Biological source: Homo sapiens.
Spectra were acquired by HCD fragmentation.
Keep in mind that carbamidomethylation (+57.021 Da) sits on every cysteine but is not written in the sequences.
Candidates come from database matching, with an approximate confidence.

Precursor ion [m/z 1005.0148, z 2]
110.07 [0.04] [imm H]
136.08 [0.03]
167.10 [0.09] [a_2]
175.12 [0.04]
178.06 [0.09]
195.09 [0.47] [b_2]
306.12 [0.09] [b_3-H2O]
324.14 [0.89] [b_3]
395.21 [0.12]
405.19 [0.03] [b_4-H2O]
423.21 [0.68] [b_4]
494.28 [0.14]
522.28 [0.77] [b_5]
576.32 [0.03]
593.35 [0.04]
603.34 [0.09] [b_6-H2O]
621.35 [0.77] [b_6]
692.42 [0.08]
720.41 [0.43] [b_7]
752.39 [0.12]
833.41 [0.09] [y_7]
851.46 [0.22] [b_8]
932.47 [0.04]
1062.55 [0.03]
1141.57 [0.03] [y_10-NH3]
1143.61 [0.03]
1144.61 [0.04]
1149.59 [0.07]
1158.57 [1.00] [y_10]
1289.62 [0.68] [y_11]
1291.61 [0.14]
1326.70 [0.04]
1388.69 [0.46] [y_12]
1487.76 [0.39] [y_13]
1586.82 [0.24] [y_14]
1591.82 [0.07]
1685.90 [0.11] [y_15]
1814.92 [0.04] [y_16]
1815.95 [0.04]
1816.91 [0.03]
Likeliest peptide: GHEVVVVMPEVSWQLGRS - fairly confident, 90%
Elemental formula: C89H141N25O26S
Mass error: -2.5 ppm